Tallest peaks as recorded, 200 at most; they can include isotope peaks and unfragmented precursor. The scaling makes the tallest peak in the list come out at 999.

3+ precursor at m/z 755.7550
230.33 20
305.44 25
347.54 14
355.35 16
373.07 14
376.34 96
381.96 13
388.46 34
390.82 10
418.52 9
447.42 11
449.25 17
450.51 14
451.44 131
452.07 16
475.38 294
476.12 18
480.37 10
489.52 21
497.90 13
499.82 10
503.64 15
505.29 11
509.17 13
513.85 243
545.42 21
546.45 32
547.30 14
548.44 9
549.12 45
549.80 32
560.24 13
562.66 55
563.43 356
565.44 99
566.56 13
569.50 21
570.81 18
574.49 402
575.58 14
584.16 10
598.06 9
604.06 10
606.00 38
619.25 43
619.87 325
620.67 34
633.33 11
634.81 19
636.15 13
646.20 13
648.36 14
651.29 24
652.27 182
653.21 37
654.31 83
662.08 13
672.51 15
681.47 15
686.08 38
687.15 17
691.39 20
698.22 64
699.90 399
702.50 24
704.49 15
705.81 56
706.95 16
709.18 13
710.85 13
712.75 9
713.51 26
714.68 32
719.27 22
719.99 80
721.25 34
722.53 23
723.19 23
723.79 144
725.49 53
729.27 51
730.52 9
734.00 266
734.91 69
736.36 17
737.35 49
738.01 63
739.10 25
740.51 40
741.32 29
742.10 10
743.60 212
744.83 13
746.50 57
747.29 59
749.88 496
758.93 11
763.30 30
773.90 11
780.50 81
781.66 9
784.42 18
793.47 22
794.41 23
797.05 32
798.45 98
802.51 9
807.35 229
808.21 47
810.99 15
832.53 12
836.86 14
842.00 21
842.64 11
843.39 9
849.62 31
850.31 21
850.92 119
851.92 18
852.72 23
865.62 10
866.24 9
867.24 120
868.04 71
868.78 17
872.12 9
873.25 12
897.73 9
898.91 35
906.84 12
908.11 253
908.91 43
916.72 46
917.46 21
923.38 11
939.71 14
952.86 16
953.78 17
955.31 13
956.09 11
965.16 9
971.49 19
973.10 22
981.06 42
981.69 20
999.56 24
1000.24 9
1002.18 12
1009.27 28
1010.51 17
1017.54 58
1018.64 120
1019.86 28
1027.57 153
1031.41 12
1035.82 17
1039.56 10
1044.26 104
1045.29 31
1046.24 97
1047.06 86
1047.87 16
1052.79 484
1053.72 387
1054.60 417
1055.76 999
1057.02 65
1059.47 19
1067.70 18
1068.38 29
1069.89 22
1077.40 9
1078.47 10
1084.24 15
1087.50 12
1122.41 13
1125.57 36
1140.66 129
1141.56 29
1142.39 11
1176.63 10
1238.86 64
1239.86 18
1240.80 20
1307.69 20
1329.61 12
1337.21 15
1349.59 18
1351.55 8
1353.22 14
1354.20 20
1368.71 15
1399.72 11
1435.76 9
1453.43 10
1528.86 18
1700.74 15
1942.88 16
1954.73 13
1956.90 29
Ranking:
#1 [+304.2071]-K[+304.2071]C[+57.0215]EVLC[+57.0215]SQSNK[+304.2071] [very high]
Modifications: a TMTpro tag on the N-terminus, a TMTpro tag on K1, carbamidomethylation on C2, carbamidomethylation on C6 and a TMTpro tag on K11
Intensity explained: 33%
Protein's organism: Homo sapiens
Stretches of unproven order: K1-E3
Peak assignments: 451.44 y1+ +K[+304.2071], 565.44 y2+ +N, 652.27 y3+ +S, 780.50 y4+ +Q, 1027.57 y6+ +C[+57.0215]S, 1140.66 y7+ +L, 513.85 b3++ +[+304.2071]-K[+304.2071]C[+57.0215]E, 1125.57 b4+ +V, 563.43 b4++, 1238.86 b5+ +L, 619.87 b5++, 699.90 b6++ +C[+57.0215], 743.60 b7++ +S, 807.35 b8++ +Q, 850.92 b9++ +S, 908.11 b10++ +N, 798.45 b8-H2O++, 842.00 b9-H2O++, 749.88 prec-H2O+++, 566.56 y2+ 13C, 653.21 y3+ 13C, 781.66 y4+ 13C, 1141.56 y7+ 13C, 1239.86 b5+ 13C

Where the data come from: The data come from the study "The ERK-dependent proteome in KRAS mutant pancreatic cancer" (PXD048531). The analysed material came from Homo sapiens. Conditions of this sample: material: cultured cells; health: pancreatic ductal adenocarcinoma (KRAS mutant); extract: total peptides (global proteome); multiplexed conditions: SCH772984 1 uM vs vehicle (DMSO), 1 h and 24 h; fraction: 16. Protease for the digest: trypsin. Spectra were acquired by CID fragmentation; the instrument was Orbitrap Fusion Lumos. Fragment m/z values are accurate only to about 0.5.